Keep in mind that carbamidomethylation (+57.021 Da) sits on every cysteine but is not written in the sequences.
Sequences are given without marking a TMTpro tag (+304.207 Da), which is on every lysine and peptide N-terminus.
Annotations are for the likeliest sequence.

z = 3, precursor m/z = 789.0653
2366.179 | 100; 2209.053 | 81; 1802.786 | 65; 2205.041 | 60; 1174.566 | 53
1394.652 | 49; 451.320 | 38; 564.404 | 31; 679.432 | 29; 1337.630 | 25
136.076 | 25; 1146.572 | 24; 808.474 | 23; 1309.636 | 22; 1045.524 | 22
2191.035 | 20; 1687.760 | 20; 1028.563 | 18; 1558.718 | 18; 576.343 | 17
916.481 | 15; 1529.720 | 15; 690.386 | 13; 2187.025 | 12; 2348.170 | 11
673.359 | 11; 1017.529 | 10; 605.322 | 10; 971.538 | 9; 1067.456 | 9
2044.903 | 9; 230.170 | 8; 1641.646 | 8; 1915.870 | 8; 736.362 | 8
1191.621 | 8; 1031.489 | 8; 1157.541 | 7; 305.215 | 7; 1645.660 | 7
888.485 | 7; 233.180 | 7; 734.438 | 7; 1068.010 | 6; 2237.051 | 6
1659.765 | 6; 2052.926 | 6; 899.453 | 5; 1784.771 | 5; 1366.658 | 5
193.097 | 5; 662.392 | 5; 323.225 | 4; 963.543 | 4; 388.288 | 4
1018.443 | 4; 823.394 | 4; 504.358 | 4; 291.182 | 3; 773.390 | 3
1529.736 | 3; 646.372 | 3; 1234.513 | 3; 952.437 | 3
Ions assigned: 451.32 = y1 +K, 564.40 = y2 +L, 679.43 = y3 +D, 808.47 = y4 +E, 971.54 = y5 +Y, 1028.56 = y6 +G, 1191.62 = y7 +Y, 576.34 = b2 +RD, 690.39 = b3 +N, 916.48 = b5 +PE, 1045.52 = b6 +E, 1174.57 = b7 +E, 1337.63 = b8 +Y, 1394.65 = b9 +G, 673.36 = b3-NH3, 899.45 = b5-NH3, 1157.54 = b7-NH3, 1784.77 = b12-NH3, 662.39 = a3, 888.49 = a5, 1017.53 = a6, 1146.57 = a7, 1309.64 = a8, 1366.66 = a9, 136.08 = imm. Y, 305.22 = whole tag
Interpretation: RDNPEEEYGYEDLK
Estimated confidence: 99%
Competing matches: nothing close
Mods: only the fixed ones
Elemental formula: C91[13C]14H159N21[15N]4O36
Explained intensity: 46%
Bond coverage: 11 of 13
Neutral mass: 2364.174 Da
Order not shown by the fragments: R1-D2, P4-E5

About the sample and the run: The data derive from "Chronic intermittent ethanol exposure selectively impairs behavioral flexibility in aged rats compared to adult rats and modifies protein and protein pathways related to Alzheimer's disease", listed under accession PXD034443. Sample: Rattus norvegicus. Enzyme used for proteolysis: trypsin. The mass spectrometer used for acquisition was Q Exactive HF.